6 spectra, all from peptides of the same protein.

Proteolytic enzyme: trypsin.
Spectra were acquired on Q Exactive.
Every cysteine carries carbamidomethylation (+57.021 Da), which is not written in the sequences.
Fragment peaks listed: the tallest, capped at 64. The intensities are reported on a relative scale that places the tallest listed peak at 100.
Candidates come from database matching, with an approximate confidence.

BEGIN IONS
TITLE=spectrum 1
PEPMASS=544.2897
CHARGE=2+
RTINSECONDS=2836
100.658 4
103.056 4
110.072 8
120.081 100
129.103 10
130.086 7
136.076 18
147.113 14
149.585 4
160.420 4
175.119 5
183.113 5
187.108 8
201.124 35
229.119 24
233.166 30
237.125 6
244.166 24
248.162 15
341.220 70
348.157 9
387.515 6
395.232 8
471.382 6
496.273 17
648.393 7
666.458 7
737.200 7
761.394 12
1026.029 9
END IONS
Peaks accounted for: 147.113 y1 +K | 248.162 y2 +T | 395.232 y3 +F | 496.273 y4 +T | 229.119 b2 +LD | 129.103 y1-H2O | 130.086 y1-NH3 | 201.124 a2 | 120.081 F immonium | 136.076 Y immonium
Interpretation: LDVTYTFTK
Confidence in the match: confident

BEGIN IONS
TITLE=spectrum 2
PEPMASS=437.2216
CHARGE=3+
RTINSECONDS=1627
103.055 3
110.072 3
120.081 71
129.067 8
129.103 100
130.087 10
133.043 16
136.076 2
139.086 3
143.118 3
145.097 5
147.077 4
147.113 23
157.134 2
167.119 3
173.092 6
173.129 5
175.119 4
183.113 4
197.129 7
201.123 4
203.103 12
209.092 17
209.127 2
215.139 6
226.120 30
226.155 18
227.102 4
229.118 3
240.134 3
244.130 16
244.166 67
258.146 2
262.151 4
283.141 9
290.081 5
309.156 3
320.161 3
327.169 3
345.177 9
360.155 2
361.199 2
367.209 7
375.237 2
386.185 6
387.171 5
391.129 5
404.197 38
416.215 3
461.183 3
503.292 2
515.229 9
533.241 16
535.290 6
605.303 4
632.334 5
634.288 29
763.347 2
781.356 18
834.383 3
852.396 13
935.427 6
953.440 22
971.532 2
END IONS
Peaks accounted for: 147.113 y1 +K | 244.166 y2 +P | 404.197 y3 +C | 533.241 y4 +E | 634.288 y5 +T | 781.356 y6 +F | 852.396 y7 +A | 953.440 y8 +T | 229.118 b2 +ID | 129.103 y1-H2O | 130.087 y1-NH3 | 226.155 y2-H2O | 386.185 y3-H2O | 387.171 y3-NH3 | 515.229 y4-H2O | 763.347 y6-H2O | 834.383 y7-H2O | 935.427 y8-H2O | 201.123 a2 | 145.097 internal-TA-CO | 173.092 internal-TA | 244.130 internal-DK | 290.081 internal-EC | 320.161 internal-TAF | 327.169 internal-DKT-H2O | 345.177 internal-DKT | 391.129 internal-TEC | 416.215 internal-DKTA | 120.081 F immonium | 133.043 C(cam) immonium
Interpretation: IDKTAFTECPK
Confidence in the match: confident

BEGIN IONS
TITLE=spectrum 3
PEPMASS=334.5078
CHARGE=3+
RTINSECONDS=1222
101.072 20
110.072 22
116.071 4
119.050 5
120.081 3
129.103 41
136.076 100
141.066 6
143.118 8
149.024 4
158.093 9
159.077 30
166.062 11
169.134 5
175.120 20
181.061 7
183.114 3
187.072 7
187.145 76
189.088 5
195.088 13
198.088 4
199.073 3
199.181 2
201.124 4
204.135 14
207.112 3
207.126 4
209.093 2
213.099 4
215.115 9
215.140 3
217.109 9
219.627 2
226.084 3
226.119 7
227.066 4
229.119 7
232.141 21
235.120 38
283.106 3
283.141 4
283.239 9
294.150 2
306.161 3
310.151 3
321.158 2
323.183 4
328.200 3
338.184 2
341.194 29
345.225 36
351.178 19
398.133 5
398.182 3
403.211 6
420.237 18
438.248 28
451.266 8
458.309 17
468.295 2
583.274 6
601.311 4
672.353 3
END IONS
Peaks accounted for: 204.135 y2 +GK | 341.194 y3 +H | 438.248 y4 +P | 219.627 y4++ | 601.311 y5 +Y | 672.353 y6 +A | 215.140 b2 +TL | 129.103 y1-H2O | 323.183 y3-H2O | 420.237 y4-H2O | 187.145 a2 | 398.182 internal-YPH | 110.072 H immonium | 136.076 Y immonium
Interpretation: TLDAYPHGK
Confidence in the match: confident

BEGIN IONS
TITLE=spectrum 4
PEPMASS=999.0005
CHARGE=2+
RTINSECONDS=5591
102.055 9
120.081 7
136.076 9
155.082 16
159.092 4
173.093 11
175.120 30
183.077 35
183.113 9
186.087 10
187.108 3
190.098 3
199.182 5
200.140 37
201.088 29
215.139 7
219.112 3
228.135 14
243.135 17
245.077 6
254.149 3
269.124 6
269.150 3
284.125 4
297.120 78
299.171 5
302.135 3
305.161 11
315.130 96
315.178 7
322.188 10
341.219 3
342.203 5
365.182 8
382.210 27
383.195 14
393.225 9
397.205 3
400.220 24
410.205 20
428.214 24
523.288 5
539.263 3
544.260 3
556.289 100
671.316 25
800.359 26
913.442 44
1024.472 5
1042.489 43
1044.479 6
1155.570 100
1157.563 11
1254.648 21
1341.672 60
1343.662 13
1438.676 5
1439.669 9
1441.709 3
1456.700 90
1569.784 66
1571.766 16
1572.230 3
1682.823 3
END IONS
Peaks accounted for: 175.120 y1 +R | 322.188 y2 +F | 393.225 y3 +A | 556.289 y4 +Y | 671.316 y5 +D | 800.359 y6 +E | 913.442 y7 +I | 1042.489 y8 +E | 1155.570 y9 +I | 1254.648 y10 +V | 1341.672 y11 +S | 1456.700 y12 +D | 1569.784 y13 +L | 201.088 b2 +EA | 315.130 b3 +N | 428.214 b4 +I | 1441.709 b13 | 305.161 y2-NH3 | 539.263 y4-NH3 | 1024.472 y8-H2O | 1438.676 y12-H2O | 1439.669 y12-NH3 | 183.077 b2-H2O | 297.120 b3-H2O | 410.205 b4-H2O | 523.288 b5-H2O | 102.055 a1 | 173.093 a2 | 400.220 a4 | 186.087 internal-AN | 187.108 internal-SV | 200.140 internal-NI-CO | 215.139 internal-IE-CO | 219.112 internal-AF | 228.135 internal-NI | 243.135 internal-IE | 245.077 internal-ED | 284.125 internal-DSV-H2O | 299.171 internal-ANI | 302.135 internal-DSV | 341.219 internal-NIL | 342.203 internal-ILD | 120.081 F immonium | 136.076 Y immonium
Interpretation: EANILDSVIEIEDYAFR
Confidence in the match: confident

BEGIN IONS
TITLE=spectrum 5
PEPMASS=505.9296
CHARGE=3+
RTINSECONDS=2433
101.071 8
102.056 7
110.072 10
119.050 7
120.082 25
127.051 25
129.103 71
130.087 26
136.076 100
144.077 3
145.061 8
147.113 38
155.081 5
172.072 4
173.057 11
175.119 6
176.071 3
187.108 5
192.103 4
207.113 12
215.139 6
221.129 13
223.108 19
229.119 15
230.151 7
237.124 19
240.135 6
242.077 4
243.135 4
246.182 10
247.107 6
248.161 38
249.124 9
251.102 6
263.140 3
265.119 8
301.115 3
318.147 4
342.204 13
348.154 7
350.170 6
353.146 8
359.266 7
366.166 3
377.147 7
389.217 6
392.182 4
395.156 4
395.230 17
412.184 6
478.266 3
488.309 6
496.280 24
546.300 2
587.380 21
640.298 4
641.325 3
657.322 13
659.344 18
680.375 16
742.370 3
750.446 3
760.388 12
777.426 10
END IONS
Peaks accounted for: 147.113 y1 +K | 248.161 y2 +T | 395.230 y3 +F | 496.280 y4 +T | 659.344 y5 +Y | 760.388 y6 +T | 172.072 b2 +NG | 301.115 b3 +E | 657.322 b6 +KLD | 129.103 y1-H2O | 130.087 y1-NH3 | 230.151 y2-H2O | 478.266 y4-H2O | 641.325 y5-H2O | 412.184 b4-NH3 | 263.140 b5-NH3++ | 640.298 b6-NH3 | 144.077 a2 | 221.129 internal-TF-CO | 229.119 internal-LD | 237.124 internal-TY-CO | 247.107 internal-TY-H2O | 249.124 internal-TF | 265.119 internal-TY | 348.154 internal-TYT-H2O | 350.170 internal-TFT | 366.166 internal-TYT | 102.056 E immonium | 120.082 F immonium | 136.076 Y immonium
Interpretation: NGEKLDVTYTFTK
Confidence in the match: confident
Further peaks fit a co-eluting peptide: GDSYVELVK/2 at m/z 505.27, with 173.057 b2 | 246.182 y2 | 359.266 y3 | 488.309 y4 | 587.380 y5 | 750.446 y6

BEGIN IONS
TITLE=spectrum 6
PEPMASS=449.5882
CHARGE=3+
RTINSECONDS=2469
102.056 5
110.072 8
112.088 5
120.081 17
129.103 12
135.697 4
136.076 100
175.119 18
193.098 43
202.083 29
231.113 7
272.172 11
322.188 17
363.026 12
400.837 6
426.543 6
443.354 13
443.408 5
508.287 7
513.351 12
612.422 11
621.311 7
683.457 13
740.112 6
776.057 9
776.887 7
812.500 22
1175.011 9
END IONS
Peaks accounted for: 175.119 y1 +R | 272.172 y2 +P | 513.351 y4 +KL | 612.422 y5 +V | 683.457 y6 +A | 812.500 y7 +E | 193.098 a2 | 202.083 internal-SN | 102.056 E immonium | 112.088 R-NH3 immonium | 136.076 Y immonium
Interpretation: GYSNLEAVKLPR
Confidence in the match: confident

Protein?
Bacterial repeat domain-containing protein (HMPREF9195_01529, A0AA87TEI9, Treponema medium).

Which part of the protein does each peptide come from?
NGEKLDVTYTFTK (326-338), LDVTYTFTK (330-338), TLDAYPHGK (359-367), IDKTAFTECPK (428-438), EANILDSVIEIEDYAFR (475-491), GYSNLEAVKLPR (492-503).

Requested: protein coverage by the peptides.
62 of the 577 residues, or 11%.